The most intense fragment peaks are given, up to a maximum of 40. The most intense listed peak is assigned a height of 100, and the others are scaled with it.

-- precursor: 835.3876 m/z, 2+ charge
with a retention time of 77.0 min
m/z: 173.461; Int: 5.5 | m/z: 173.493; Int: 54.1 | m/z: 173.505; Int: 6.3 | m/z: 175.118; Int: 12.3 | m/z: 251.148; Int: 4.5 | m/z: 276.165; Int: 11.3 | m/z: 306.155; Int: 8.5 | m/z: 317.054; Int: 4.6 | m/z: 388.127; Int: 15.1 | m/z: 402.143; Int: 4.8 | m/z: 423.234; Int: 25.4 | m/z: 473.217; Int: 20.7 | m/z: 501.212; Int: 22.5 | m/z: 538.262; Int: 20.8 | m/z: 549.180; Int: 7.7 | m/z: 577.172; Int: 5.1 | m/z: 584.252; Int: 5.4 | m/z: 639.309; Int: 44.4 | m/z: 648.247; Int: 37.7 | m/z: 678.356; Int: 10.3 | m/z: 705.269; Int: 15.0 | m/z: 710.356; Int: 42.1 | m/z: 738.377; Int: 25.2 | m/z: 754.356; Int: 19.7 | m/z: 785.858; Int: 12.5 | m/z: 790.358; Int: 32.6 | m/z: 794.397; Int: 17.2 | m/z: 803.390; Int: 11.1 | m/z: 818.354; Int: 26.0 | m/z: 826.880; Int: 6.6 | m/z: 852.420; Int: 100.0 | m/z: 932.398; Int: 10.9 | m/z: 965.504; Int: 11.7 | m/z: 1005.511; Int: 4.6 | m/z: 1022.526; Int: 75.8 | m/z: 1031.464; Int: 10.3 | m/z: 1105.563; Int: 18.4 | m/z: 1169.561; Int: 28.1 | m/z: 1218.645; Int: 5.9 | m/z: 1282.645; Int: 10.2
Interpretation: VC[Trioxidation]HLM[Oxidation]GINVTDFTR
How sure: 0.90
Modified residues: trioxidation on C2 and oxidation on M5
Chemical formula: C69H112N20O24S2
Precursor mass error: +0.4 ppm
Matched intensity: 87%
Precursor neutral mass: 1668.761 Da
Order not fixed by the main ion series: none
Interpreted peaks: 175.118: y1+; 251.148: int HL; 276.165: y2+; 388.127: b3+; 402.143: int C[Trioxidation]HL; 423.234: y3+; 473.217: a4+; 501.212: b4+; 538.262: y4+; 549.180: int C[Trioxidation]HLM[Oxidation]; 584.252: b5-CH4SO+; 639.309: y5+; 648.247: b5+; 678.356: y12-CH4SO++; 705.269: b6+; 710.356: y12++; 738.377: y6+; 754.356: b7-CH4SO+; 785.858: y13++; 790.358: a7+; 803.390: precursor-CH4SO++; 818.354: b7+; 826.880: precursor-NH3++; 852.420: y7+; 932.398: b8+; 965.504: y8+; 1022.526: y9+; 1031.464: b9+; 1105.563: y10-CH4SO+; 1169.561: y10+; 1218.645: y11-CH4SO+; 1282.645: y11+

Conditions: Organism of origin: Sus scrofa. The sample: material: small intestinal submucosa; treatment: decellularized (commercial). Digested with trypsin. The instrument was Orbitrap Fusion.